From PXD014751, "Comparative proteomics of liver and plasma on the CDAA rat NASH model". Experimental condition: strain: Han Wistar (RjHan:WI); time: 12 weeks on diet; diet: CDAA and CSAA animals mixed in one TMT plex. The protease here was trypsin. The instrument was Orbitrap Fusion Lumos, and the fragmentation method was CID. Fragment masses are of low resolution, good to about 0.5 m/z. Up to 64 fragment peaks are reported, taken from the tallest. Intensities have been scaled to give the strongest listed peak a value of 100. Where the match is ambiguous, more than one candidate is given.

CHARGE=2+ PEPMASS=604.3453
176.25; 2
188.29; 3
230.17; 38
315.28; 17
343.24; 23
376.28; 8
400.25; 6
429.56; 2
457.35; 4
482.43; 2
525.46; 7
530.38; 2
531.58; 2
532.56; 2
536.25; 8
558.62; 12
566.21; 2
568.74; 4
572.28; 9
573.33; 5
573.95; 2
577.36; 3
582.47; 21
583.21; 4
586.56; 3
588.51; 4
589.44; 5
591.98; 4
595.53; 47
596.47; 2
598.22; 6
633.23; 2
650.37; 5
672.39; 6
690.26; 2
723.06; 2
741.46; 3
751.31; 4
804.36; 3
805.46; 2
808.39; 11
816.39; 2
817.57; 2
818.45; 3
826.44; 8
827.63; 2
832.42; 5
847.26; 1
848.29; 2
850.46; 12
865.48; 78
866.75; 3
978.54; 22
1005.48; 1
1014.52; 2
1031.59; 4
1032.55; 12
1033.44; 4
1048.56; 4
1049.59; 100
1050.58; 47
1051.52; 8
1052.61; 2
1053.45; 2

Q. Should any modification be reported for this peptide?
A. Yes, it bears a TMT 6/10/11-plex tag on the N-terminus, carbamidomethylation on C6 and a TMT 6/10/11-plex tag on K7.

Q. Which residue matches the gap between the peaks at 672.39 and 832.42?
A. gap=160.03; residue=cysteine (C) with carbamidomethylation; residue mass=160.03

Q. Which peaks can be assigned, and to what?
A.
* 376.28 = y1 +K[TMT6plex]
* 536.25 = y2 +C[Carbamidomethyl]
* 650.37 = y3 +N
* 751.31 = y4 +T
* 808.39 = y5 +G
* 865.48 = y6 +G
* 343.24 = b1 +[TMT6plex]-I
* 400.25 = b2 +G
* 457.35 = b3 +G
* 672.39 = b5 +TN
* 832.42 = b6 +C[Carbamidomethyl]
* 315.28 = a1
* 595.53 = parent-H2O 2+

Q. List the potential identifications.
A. [TMT6plex]-IGGTNC[Carbamidomethyl]K[TMT6plex]
Probability correct: 0.99

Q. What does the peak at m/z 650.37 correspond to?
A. m/z 650.37 corresponds to y3, i.e. the last 3 residues (NCK), charge 1+.